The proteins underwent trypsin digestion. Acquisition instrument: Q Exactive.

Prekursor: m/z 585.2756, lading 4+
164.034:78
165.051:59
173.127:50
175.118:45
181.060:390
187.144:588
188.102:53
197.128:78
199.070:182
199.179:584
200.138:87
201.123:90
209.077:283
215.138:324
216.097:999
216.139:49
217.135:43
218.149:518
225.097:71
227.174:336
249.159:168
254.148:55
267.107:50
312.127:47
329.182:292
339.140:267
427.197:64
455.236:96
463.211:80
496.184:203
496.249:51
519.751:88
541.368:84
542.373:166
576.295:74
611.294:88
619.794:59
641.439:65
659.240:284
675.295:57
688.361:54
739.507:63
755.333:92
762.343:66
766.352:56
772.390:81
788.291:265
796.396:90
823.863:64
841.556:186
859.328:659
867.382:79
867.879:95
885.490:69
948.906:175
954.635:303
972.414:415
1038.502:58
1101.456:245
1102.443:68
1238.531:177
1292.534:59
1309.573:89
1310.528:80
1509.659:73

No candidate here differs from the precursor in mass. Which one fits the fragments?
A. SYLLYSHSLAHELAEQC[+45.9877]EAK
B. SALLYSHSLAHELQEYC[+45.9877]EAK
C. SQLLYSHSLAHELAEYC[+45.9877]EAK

SQLLYSHSLAHELAEYC[+45.9877]EAK, choice C.

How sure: 99%
Annotation: 218.149 y2 | 496.184 y4 | 659.240 y5 | 788.291 y6 | 859.328 y7 | 972.414 y8 | 1101.456 y9 | 1238.531 y10 | 1309.573 y11 | 1509.659 y13 | 755.333 y13^2 | 823.863 y14^2 | 867.382 y15^2 | 948.906 y16^2 | 216.097 b2 | 329.182 b3 | 200.138 y2-18 | 201.123 y2-17 | 1292.534 y11-17 | 199.070 b2-17 | 188.102 a2 | 199.179 LL-28 internal | 225.097 SH internal | 227.174 LL internal | 267.107 HE internal | 312.127 SHS internal | 867.879 y15^2+i